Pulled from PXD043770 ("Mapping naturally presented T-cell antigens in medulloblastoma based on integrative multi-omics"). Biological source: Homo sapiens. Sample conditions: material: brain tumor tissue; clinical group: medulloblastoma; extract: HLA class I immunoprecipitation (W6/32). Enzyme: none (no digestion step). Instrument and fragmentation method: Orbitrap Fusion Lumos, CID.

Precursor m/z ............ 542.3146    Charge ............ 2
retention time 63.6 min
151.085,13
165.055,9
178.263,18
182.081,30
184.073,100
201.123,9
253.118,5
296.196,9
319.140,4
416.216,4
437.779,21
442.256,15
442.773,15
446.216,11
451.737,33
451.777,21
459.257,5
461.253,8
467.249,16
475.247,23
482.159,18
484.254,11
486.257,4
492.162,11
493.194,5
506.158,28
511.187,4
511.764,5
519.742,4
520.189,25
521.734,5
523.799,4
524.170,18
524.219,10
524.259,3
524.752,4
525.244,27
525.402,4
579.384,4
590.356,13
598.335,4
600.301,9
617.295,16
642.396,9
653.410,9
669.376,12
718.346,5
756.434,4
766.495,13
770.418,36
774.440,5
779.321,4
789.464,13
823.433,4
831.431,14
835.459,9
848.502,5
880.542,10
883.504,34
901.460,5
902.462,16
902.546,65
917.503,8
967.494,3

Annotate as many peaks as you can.
182.08 [y1], 201.12 [b2], 296.20 [b3-18], 442.26 [y7^2], 442.77 [b8-18^2], 451.78 [b8^2], 598.34 [y4], 642.40 [b6], 669.38 [y5], 770.42 [y6], 789.46 [b7], 883.50 [y7], 902.55 [b8]

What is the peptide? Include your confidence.
VTITARFLY
Match confidence: 0.99

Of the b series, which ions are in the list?
b2, b6, b7 and b8.

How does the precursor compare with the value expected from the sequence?
The deviation from the calculated m/z of 542.3135 is +2.0 ppm.